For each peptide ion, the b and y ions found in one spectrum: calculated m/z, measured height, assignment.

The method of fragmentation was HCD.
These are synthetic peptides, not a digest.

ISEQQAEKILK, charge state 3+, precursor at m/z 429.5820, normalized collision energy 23
147.113,3% [y1]
201.123,7% [b2]
260.197,1% [y2]
479.290,5% [y8^2+]
543.811,16% [y9^2+]
587.327,100% [y10^2+]
630.419,1% [y5]
701.456,3% [y6]
829.514,2% [y7]
914.458,2% [b8]
957.573,1% [y8]
1027.542,2% [b9]

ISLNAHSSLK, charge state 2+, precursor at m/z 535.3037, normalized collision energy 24
147.113,9% [y1]
201.123,27% [b2]
434.261,9% [y4]
435.246,64% [y8^2+]
478.762,100% [y9^2+]
571.320,18% [y5]
642.357,18% [y6]
756.400,36% [y7]
869.484,27% [y8]
956.516,27% [y9]

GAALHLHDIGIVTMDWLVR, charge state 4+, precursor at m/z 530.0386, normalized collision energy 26
129.066,2% [b2]
175.119,10% [y1]
194.139,2% [y3^2+]
274.187,39% [y2]
287.179,15% [y4^2+]
344.692,7% [y5^2+]
387.271,70% [y3]
408.212,8% [b8^2+]
410.213,6% [y6^2+]
433.579,6% [b13^3+]
450.246,2% [b5]
460.737,2% [y7^2+]
464.754,5% [b9^2+]
493.264,57% [b10^2+]
510.271,2% [y8^2+]
549.806,84% [b11^2+]
573.351,62% [y4]
599.341,57% [b12^2+]
649.864,58% [b13^2+]
688.378,100% [y5]
700.389,2% [b7]
772.898,42% [b15^2+]
815.416,5% [b8]
819.418,22% [y6]
865.938,3% [b16^2+]
920.466,9% [y7]
928.500,7% [b9]
985.521,12% [b10]
1098.605,13% [b11]
1197.674,2% [b12]

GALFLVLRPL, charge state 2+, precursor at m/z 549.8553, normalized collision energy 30
129.066,2% [b2]
229.155,45% [y2]
242.150,60% [b3]
385.256,23% [y3]
389.218,21% [b4]
429.284,6% [y7^2+]
498.340,59% [y4]
502.302,14% [b5]
597.408,86% [y5]
601.371,8% [b6]
710.492,100% [y6]
857.561,55% [y7]
870.556,33% [b8]

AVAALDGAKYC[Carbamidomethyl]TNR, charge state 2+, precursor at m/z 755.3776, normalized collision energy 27
171.113,17% [b2]
175.119,3% [y1]
242.150,40% [b3]
289.162,2% [y2]
313.187,37% [b4]
390.210,6% [y3]
426.271,10% [b5]
485.232,14% [y8^2+]
541.298,15% [b6]
542.746,10% [y9^2+]
550.240,13% [y4]
598.320,4% [b7]
599.288,22% [y10^2+]
634.806,42% [y11^2+]
669.357,8% [b8]
670.325,100% [y12^2+]
713.304,35% [y5]
719.859,10% [y13^2+]
797.452,4% [b9]
841.398,25% [y6]
912.436,10% [y7]
960.515,6% [b10]
969.457,69% [y8]
1084.484,68% [y9]
1120.546,2% [b11]
1197.568,29% [y10]
1268.605,12% [y11]
1339.642,11% [y12]

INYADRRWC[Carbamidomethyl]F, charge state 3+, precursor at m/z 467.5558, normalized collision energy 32
166.086,4% [y1]
228.134,3% [b2]
326.117,3% [y2]
412.703,22% [y5^2+]
470.216,2% [y6^2+]
505.735,8% [y7^2+]
587.267,42% [y8^2+]
644.288,100% [y9^2+]
668.297,2% [y4]

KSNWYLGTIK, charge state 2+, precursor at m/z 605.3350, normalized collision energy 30
147.113,50% [y1]
216.134,15% [b2]
260.197,20% [y2]
361.245,5% [y3]
418.266,30% [y4]
516.257,5% [b4]
531.350,25% [y5]
679.320,10% [b5]
694.413,45% [y6]
792.404,10% [b6]
849.425,10% [b7]
880.493,30% [y7]
950.473,35% [b8]
994.536,45% [y8]
1063.557,30% [b9]
1081.568,100% [y9]

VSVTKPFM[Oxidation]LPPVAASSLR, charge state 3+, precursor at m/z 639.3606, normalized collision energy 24
187.108,8% [b2]
387.224,3% [b4]
400.735,3% [y8^2+]
449.261,100% [y9^2+]
453.741,9% [b8^2+]
462.267,2% [y4]
505.803,3% [y10^2+]
510.283,8% [b9^2+]
515.319,2% [b5]
533.304,5% [y5]
558.810,7% [b10^2+]
604.341,13% [y6]
656.870,2% [b12^2+]
692.389,1% [b13^2+]
701.382,4% [y13^2+]
703.410,3% [y7]
765.429,2% [y14^2+]
800.462,32% [y8]
815.953,8% [y15^2+]
865.487,14% [y16^2+]
897.515,30% [y9]
906.475,7% [b8]
909.003,13% [y17^2+]
1010.599,2% [y10]
1019.559,28% [b9]

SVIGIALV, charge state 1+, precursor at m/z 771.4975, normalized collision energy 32
187.108,26% [b2]
231.170,14% [y2]
300.192,17% [b3]
357.213,100% [b4]
470.297,32% [b5]
541.334,36% [b6]

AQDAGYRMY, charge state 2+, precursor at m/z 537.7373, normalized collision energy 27
182.081,5% [y1]
200.103,35% [b2]
313.122,2% [y2]
315.130,17% [b3]
381.680,2% [b7^2+]
386.167,4% [b4]
469.223,6% [y3]
502.219,4% [y8^2+]
632.286,5% [y4]
689.308,29% [y5]
760.345,27% [y6]
762.353,3% [b7]
875.372,100% [y7]
893.393,2% [b8]

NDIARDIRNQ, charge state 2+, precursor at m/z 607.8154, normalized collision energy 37
230.077,88% [b2]
343.161,34% [b3]
401.220,7% [y6^2+]
414.198,5% [b4]
436.738,6% [y7^2+]
493.281,100% [y8^2+]
530.305,13% [y4]
550.794,5% [y9^2+]
645.331,6% [y5]
685.326,5% [b6]
801.433,6% [y6]
872.470,15% [y7]
985.554,4% [y8]

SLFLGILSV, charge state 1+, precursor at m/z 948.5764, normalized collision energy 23
348.192,11% [b3]
461.276,15% [b4]
518.297,42% [b5]
601.392,14% [y6]
631.381,100% [b6]
744.465,64% [b7]
831.497,28% [b8]

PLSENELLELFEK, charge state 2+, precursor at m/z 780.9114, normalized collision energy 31
147.113,24% [y1]
211.144,81% [b2]
276.155,27% [y2]
298.176,32% [b3]
423.224,41% [y3]
427.219,19% [b4]
536.308,39% [y4]
541.262,4% [b5]
632.327,2% [y10^2+]
665.350,51% [y5]
670.304,14% [b6]
778.435,46% [y6]
783.388,17% [b7]
891.519,34% [y7]
896.472,7% [b8]
1020.561,18% [y8]
1025.515,23% [b9]
1134.604,31% [y9]
1138.599,13% [b10]
1263.647,23% [y10]
1350.679,100% [y11]
1463.763,22% [y12]

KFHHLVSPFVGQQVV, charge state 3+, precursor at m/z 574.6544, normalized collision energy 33
118.086,31% [y1]
217.155,24% [y2]
276.171,2% [b2]
332.190,2% [b5^2+]
345.213,1% [y3]
381.724,4% [b6^2+]
413.230,12% [b3]
425.240,10% [b7^2+]
473.767,16% [b8^2+]
530.293,3% [y5]
547.301,100% [b9^2+]
550.288,8% [b4]
596.835,79% [b10^2+]
625.346,32% [b11^2+]
655.367,7% [y12^2+]
663.373,8% [b5]
689.375,29% [b12^2+]
753.404,22% [b13^2+]
762.441,18% [b6]
802.938,3% [b14^2+]
849.473,12% [b7]
1093.594,12% [b9]
1192.663,6% [b10]
1249.684,4% [b11]
1377.743,1% [b12]